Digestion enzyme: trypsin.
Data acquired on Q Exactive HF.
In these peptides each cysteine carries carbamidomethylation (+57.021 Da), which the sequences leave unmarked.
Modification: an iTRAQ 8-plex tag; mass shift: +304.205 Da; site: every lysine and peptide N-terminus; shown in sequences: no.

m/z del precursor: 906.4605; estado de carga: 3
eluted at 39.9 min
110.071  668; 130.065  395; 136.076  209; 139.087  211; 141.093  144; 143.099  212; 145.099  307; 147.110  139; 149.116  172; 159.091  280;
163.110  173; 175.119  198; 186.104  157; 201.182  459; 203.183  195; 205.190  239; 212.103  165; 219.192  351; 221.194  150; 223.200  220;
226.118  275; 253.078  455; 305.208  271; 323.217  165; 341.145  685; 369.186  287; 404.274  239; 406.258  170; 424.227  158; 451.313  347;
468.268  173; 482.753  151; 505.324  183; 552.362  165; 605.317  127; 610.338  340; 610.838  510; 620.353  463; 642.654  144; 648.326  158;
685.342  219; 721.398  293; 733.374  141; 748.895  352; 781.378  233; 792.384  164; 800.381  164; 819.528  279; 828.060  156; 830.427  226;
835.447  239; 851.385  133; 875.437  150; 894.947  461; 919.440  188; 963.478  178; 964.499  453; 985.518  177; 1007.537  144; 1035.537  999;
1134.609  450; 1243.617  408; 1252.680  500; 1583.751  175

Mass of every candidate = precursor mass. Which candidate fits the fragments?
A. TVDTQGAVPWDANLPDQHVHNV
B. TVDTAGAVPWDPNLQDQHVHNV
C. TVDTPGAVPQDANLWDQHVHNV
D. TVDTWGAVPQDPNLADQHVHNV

It is D, TVDTWGAVPQDPNLADQHVHNV. Matched b and y ions: 8 for A, 9 for B, 8 for C and 14 for D.

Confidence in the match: firm
Ion assignments: {"Imm-H": 110.071, "Imm-W": 159.091, "y4-NH3++": 226.118, "PQD internal": 341.145, "y3+": 369.186, "b1+": 406.258, "b2+": 505.324, "y5+": 605.317, "b3+": 620.353, "b4+": 721.398, "y6+": 733.374, "y14++": 792.384, "y8+": 919.440, "b6+": 964.499, "a7+": 1007.537, "b7+": 1035.537, "b8+": 1134.609, "y11+": 1243.617, "y14+": 1583.751}